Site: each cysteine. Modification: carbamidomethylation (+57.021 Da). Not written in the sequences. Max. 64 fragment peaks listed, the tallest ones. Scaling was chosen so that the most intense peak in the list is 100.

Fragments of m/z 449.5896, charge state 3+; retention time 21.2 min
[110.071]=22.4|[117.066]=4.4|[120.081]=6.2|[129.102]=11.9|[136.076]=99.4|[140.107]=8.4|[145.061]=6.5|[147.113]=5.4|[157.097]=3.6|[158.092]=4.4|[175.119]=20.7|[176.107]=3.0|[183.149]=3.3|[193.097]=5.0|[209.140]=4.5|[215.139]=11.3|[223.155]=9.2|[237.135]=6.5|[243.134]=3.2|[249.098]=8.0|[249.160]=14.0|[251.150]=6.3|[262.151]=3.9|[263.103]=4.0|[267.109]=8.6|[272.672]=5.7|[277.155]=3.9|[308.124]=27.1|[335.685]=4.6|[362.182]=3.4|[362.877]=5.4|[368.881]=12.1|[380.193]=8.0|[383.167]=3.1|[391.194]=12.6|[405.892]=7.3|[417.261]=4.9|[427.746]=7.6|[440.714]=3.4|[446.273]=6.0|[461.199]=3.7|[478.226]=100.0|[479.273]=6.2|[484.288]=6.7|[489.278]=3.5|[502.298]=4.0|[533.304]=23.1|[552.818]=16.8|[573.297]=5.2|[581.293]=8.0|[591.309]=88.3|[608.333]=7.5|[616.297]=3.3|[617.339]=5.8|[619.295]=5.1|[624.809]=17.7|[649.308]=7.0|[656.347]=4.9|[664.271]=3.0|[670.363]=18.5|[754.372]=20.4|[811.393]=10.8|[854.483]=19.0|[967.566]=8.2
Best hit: IEHIK[+56.0262]HSK[+56.0262]SR (0.90)
Formula: C59H99N19O17; Monoisotopic mass: 1345.7466 Da; Precursor mass error: +0.3 ppm; Intensity explained: 27%; Backbone bonds with an ion: 9 of 9; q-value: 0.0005; Organism: Homo sapiens; Precursor neutral mass: 1345.747 Da
Ion assignments:
[110.071]=22.4 [immonium H]|[117.066]=4.4 [unknown]|[120.081]=6.2 [unknown]|[129.102]=11.9 [unknown]|[136.076]=99.4 [unknown]|[140.107]=8.4 [unknown]|[145.061]=6.5 [unknown]|[147.113]=5.4 [unknown]|[157.097]=3.6 [unknown]|[158.092]=4.4 [y1-NH3+]|[175.119]=20.7 [y1+]|[176.107]=3.0 [unknown]|[183.149]=3.3 [unknown]|[193.097]=5.0 [unknown]|[209.140]=4.5 [unknown]|[215.139]=11.3 [a2+]|[223.155]=9.2 [unknown]|[237.135]=6.5 [unknown]|[243.134]=3.2 [b2+]|[249.098]=8.0 [unknown]|[249.160]=14.0 [unknown]|[251.150]=6.3 [unknown]|[262.151]=3.9 [y2+]|[263.103]=4.0 [unknown]|[267.109]=8.6 [unknown]|[272.672]=5.7 [unknown]|[277.155]=3.9 [unknown]|[308.124]=27.1 [unknown]|[335.685]=4.6 [y5++]|[362.182]=3.4 [b3-H2O+]|[362.877]=5.4 [unknown]|[368.881]=12.1 [y8+++]|[380.193]=8.0 [b3+]|[383.167]=3.1 [unknown]|[391.194]=12.6 [unknown]|[405.892]=7.3 [unknown]|[417.261]=4.9 [unknown]|[427.746]=7.6 [y6++]|[440.714]=3.4 [unknown]|[446.273]=6.0 [y3+]|[461.199]=3.7 [unknown]|[478.226]=100.0 [unknown]|[479.273]=6.2 [unknown]|[484.288]=6.7 [y7++]|[489.278]=3.5 [unknown]|[502.298]=4.0 [unknown]|[533.304]=23.1 [y4+]|[552.818]=16.8 [y8++]|[573.297]=5.2 [unknown]|[581.293]=8.0 [unknown]|[591.309]=88.3 [unknown]|[608.333]=7.5 [y9-H2O++]|[616.297]=3.3 [unknown]|[617.339]=5.8 [y9++]|[619.295]=5.1 [unknown]|[624.809]=17.7 [unknown]|[649.308]=7.0 [unknown]|[656.347]=4.9 [unknown]|[664.271]=3.0 [unknown]|[670.363]=18.5 [y5+]|[754.372]=20.4 [unknown]|[811.393]=10.8 [unknown]|[854.483]=19.0 [y6+]|[967.566]=8.2 [y7+]

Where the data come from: Organisms in this study: Escherichia coli and Homo sapiens. Recorded for this sample: strain: A549; material: cells; treatment: 4% formaldehyde fixation; dose: 1 mM labeling reagent; time: 30 min labeling; medium: Ham's F-12K with 10% FBS. Cleavage enzyme: trypsin. Acquired on Orbitrap Eclipse with HCD.